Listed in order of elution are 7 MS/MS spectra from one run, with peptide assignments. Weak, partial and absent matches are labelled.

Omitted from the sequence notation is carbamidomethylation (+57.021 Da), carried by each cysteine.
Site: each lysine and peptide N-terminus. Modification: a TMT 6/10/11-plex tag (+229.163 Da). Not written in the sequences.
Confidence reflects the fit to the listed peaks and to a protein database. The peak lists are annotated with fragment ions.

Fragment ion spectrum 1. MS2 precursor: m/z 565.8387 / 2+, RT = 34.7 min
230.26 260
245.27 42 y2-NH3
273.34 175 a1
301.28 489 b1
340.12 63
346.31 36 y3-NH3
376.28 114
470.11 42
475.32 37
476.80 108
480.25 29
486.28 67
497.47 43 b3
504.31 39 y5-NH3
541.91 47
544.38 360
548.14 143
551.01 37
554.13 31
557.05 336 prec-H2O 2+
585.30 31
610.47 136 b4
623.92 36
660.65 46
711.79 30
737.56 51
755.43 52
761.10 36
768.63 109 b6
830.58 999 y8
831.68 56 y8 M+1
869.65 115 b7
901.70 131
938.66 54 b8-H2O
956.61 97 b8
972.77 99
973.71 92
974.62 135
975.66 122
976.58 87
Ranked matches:
#1 APVLSATSR: secure
Matched intensity: 54% | Backbone bonds with an ion: 6 of 8 | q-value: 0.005 | Taxon: Mus musculus | Termini: one end was not made by the enzyme

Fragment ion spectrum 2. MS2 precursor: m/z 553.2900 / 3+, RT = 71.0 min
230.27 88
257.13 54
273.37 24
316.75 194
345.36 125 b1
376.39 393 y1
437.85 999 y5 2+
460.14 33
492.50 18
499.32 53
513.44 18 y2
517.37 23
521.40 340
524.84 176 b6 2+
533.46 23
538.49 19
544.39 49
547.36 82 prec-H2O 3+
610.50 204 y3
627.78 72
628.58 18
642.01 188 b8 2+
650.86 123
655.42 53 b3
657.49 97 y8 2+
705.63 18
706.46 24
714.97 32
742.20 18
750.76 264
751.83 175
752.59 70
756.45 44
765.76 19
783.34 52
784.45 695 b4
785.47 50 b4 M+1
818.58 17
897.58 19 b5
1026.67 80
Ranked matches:
#1 DFYELEPHK with a sodium ion in place of a proton (+21.982 Da); the site is not settled: probable

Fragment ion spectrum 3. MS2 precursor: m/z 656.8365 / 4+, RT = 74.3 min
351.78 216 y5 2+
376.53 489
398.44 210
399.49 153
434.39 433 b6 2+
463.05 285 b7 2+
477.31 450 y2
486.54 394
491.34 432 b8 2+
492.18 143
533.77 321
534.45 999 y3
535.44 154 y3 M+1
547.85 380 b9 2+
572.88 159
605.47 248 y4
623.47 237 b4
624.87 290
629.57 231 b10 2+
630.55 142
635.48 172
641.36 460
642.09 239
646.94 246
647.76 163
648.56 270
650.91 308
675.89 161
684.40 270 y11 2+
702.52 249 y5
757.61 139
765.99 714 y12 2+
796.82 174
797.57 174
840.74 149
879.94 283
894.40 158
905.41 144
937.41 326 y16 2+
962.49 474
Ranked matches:
#1 NAAHEDGGIYSLTVENPAGTK, carrying a sodium ion in place of a proton (+21.982 Da) at an undetermined site: probable
Taxon: Mus musculus

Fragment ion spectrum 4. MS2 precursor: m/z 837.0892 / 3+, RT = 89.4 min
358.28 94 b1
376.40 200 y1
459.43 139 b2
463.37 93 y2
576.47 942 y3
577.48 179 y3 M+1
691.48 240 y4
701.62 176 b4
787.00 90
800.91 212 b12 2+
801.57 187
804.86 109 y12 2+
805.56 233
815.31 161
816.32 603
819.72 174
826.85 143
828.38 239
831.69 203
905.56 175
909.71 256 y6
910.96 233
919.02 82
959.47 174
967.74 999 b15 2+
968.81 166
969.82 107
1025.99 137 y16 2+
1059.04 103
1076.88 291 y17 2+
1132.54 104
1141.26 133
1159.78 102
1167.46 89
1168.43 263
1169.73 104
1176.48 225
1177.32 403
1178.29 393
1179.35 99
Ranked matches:
#1 QTIENSQGAYQEAFDISK + a sodium ion in place of a proton (+21.982 Da) (site open): probable
Taxon: Mus musculus

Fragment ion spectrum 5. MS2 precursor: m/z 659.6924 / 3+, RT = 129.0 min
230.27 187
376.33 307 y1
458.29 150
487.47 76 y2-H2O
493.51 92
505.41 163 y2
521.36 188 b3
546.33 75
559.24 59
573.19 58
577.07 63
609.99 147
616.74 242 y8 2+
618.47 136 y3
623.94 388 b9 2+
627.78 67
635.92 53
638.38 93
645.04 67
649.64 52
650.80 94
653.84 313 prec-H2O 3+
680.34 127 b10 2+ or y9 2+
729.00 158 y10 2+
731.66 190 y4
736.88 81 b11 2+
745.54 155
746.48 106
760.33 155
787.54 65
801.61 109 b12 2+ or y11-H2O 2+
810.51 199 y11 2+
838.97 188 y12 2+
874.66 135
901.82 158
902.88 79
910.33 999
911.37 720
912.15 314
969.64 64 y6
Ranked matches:
#1 AGYPQYVSEILEK + a sodium ion in place of a proton (+21.982 Da) (site open): probable
Taxon: Mus musculus

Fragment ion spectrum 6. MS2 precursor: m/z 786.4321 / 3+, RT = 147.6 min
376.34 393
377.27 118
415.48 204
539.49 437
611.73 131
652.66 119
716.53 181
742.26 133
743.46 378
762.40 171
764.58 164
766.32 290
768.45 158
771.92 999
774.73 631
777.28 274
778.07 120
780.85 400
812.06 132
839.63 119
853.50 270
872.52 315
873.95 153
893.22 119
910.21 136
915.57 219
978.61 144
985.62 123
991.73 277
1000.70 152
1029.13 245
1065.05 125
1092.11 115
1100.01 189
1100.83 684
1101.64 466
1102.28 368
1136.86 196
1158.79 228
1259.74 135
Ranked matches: no peptide assigned

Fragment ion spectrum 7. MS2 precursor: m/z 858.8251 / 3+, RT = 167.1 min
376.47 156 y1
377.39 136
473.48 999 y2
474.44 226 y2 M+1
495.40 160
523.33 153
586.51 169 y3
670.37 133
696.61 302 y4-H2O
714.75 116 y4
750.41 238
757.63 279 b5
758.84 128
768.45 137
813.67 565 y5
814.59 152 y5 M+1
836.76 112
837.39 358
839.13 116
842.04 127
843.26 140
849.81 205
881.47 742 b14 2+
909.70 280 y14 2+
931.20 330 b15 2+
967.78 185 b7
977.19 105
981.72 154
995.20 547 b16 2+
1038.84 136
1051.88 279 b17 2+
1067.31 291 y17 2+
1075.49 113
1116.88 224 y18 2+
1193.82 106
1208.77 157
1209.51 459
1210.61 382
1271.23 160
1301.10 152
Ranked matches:
#1 LVNNSPLPQSVVFDVQIPK + a sodium ion in place of a proton (+21.982 Da) (site open): probable
Taxon: Mus musculus

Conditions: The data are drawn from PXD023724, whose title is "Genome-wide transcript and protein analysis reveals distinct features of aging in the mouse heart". The analysed material came from Mus musculus. The sample: strain: Diversity Outbred; material: heart; mixed in run: 10 mice of ages 6, 12 and 18 months, both sexes. Enzyme used for proteolysis: trypsin. Acquisition details: instrument Orbitrap Fusion, fragmentation CID. Fragment tolerance: 0.5 m/z.